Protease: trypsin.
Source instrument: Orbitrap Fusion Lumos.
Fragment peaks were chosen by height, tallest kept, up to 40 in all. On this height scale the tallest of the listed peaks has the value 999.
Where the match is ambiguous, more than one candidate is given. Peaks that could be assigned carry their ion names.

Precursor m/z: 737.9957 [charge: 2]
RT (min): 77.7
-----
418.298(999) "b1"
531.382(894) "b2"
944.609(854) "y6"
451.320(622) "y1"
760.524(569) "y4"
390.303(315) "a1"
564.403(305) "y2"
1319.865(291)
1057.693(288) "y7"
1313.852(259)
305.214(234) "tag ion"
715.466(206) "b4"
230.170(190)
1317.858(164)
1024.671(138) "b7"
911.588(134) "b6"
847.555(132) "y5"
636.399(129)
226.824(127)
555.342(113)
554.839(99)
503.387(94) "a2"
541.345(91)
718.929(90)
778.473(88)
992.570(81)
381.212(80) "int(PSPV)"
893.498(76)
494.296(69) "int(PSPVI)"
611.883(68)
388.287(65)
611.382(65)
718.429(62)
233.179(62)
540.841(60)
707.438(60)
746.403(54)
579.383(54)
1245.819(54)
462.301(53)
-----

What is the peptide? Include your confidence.
[TMTpro]-ILPSPVIK[TMTpro]
Confidence: 99%
Probable co-eluting peptide: [TMTpro]-K[TMTpro]WWIVDAAGQK[TMTpro]/3 at m/z 738.78, with 636.40 [y3]; 707.44 [y4]; 778.47 [y5]; 893.50 [y6]; 992.57 [y7]